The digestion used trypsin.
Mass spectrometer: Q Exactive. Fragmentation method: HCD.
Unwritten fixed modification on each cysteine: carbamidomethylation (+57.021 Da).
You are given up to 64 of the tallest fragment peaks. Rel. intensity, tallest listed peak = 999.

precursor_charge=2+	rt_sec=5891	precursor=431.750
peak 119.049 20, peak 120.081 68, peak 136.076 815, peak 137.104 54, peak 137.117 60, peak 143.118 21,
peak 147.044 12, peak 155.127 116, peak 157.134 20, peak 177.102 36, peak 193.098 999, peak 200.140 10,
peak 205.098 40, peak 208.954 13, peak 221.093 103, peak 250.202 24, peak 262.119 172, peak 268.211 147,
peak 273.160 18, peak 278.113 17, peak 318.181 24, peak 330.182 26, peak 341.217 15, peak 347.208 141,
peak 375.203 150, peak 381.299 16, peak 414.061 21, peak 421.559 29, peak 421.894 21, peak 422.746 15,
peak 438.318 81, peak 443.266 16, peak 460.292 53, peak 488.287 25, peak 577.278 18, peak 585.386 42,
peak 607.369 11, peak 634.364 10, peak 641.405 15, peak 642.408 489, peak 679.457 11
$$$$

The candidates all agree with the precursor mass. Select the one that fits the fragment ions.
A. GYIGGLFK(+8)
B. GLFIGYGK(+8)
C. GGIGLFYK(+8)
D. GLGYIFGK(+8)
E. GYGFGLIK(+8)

E, i.e. GYGFGLIK(+8). In terms of matched b and y ions, the counts are 3 for A, 4 for B, 2 for C, 2 for D and 8 for E.

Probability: 99%
Interpreted peaks: Imm-F (120.08); Imm-Y (136.08); y1-H2O (137.12); y1 (155.13); GF-CO internal (177.10); a2 (193.10); GF internal (205.10); b2 (221.09); y2-H2O (250.20); GFG internal (262.12); y2 (268.21); b3 (278.11); FGL internal (318.18); GFGL internal (375.20); y3 (381.30); p-H2O²⁺ (422.75); y4 (438.32); b6-H2O (577.28); y5 (585.39); y6 (642.41)